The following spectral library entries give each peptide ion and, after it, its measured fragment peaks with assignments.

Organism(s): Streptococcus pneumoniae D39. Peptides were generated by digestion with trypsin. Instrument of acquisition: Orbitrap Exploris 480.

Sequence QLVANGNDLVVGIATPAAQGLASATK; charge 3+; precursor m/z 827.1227
171.112 62 internal VA
172.415 49
214.155 161 a2
227.396 163
242.150 168 b2
248.160 56 y2
324.194 70 y7++
341.220 97 b3
360.459 48
455.155 67
463.239 79
463.749 64
477.264 99 y5
507.781 287 y11++
512.773 121
558.306 89 y12++
562.308 133
584.831 97
590.818 108
647.372 137 y7
677.698 72
696.360 53
772.613 90
775.430 75 y8
778.350 65
795.367 72 b8-NH3
808.624 71
812.397 240 b8
813.388 99
846.472 158 y9
907.463 122 b9-H2O
908.454 167 b9-NH3
917.506 65 y10
925.473 274 b9
926.496 63
996.541 73 y11-H2O
1006.532 124 b10-H2O
1007.527 145 b10-NH3
1014.556 999 y11
1024.544 215 b10
1115.605 343 y12
1123.624 65 b11
1162.622 83 b12-H2O
1168.637 91 y13-H2O
1180.634 147 b12
1181.623 115
1186.646 263 y13
1299.716 69 y14
1338.745 133 y15-H2O
1356.735 89 y15
1357.765 75
1437.818 107 y16-H2O
1455.813 82 y16
1937.635 60
P(correct): 99%

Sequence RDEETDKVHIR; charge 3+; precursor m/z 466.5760
158.964 119
175.120 317 y1
213.136 281 y3++
223.156 102
226.119 138
227.387 77
227.411 100
237.133 65 internal VH
247.445 66
262.668 158 y4++
288.203 234 y2
318.205 76 y5-NH3++
326.717 197 y5++
334.866 82
352.876 466
353.875 187
354.871 98
363.024 107
392.905 100
401.179 158 b3
413.881 157
425.261 999 y3
430.820 223
431.817 253
431.890 122
443.817 164
445.896 73
448.826 610
449.836 597
460.573 233 parent-H2O+++
461.249 79
462.845 143
463.844 216
478.230 148 b8-H2O++
484.823 114
487.236 121 b8++
488.857 85
489.858 145
502.227 113 a4
518.397 85
524.331 794 y4
530.220 321 b4
541.764 77
618.305 75
621.311 87 y10++
631.276 224 b5
652.426 171 y5
674.310 93
729.266 98 b6-NH3
746.296 696 b6
763.324 123
767.456 99 y6
874.400 210 b7
P(correct): 99%

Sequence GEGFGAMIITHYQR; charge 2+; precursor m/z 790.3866
159.078 124 a2
175.118 209 y1
177.103 113 internal GF-CO
187.071 263 b2
205.098 89 internal GF
215.140 77 internal IT
244.093 314 b3
262.119 80 internal GFG
345.158 123
363.170 184
417.182 82
435.201 86
459.158 78
466.241 223 y3
491.225 90
501.212 98 b6-H2O
531.281 102 y8++
556.259 84
557.248 87
574.267 93
586.284 166
595.320 82
603.300 338 y4
607.295 156
619.263 79
632.262 140
643.345 88
650.272 76
678.275 189
678.759 208
682.819 107
688.828 141
689.814 177
697.352 78 y12++
697.830 399
699.265 252
699.785 126
704.347 905 y5
713.814 75
716.849 113
725.870 119
736.844 76
741.855 123
745.349 86
750.373 133
750.874 161
758.893 112
759.381 183
766.792 77
767.900 88
768.393 163
768.879 76
772.398 144
772.616 81
780.903 210
781.402 339
817.430 999 y6
930.516 852 y7
1061.554 877 y8
1132.589 338 y9
1133.621 150
1189.614 854 y10
1336.714 80
1393.690 98 y12
P(correct): 99%